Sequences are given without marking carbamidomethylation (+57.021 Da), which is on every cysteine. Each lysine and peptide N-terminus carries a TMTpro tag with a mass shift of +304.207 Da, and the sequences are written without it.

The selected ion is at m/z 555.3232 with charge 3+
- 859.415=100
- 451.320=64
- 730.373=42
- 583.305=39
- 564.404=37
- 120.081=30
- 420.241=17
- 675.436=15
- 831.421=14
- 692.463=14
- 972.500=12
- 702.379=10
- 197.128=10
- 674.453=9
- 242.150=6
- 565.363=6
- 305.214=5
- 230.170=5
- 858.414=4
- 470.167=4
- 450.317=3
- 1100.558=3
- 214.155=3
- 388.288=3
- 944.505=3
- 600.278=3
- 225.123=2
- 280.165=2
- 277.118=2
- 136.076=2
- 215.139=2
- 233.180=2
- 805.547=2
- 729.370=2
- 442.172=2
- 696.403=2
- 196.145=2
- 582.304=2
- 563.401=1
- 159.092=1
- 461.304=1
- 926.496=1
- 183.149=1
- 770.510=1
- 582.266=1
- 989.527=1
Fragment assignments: 451.320 y1; 564.404 y2; 692.463 y3; 805.547 y4; 420.241 b1; 583.305 b2; 730.373 b3; 859.415 b4; 972.500 b5; 1100.558 b6; 674.453 y3-18; 675.436 y3-17; 702.379 a3; 831.421 a4; 944.505 a5; 214.155 internal IQ-28; 242.150 internal IQ; 277.118 internal FE; 120.081 imm(F); 136.076 imm(Y); 305.214 tag ion
Matches:
1) DYFEIQIK - 99%
Modified residues: only the fixed ones; Calculated monoisotopic mass: 1662.9478 Da; Precursor error: -0.0 ppm; Cleavages seen: 7 of 7; Measured neutral mass: 1662.948 Da; Residues whose order the peaks leave open: none

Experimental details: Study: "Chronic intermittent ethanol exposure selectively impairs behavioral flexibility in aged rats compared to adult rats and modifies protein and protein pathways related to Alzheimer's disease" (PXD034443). Source species: Rattus norvegicus. The sample: material: hippocampus; time: young adult (8 weeks old at start); tmt mix: ethanol gavage and water gavage rats; fraction: 4. Enzymatic digestion was performed using trypsin. Instrument of acquisition: Q Exactive HF.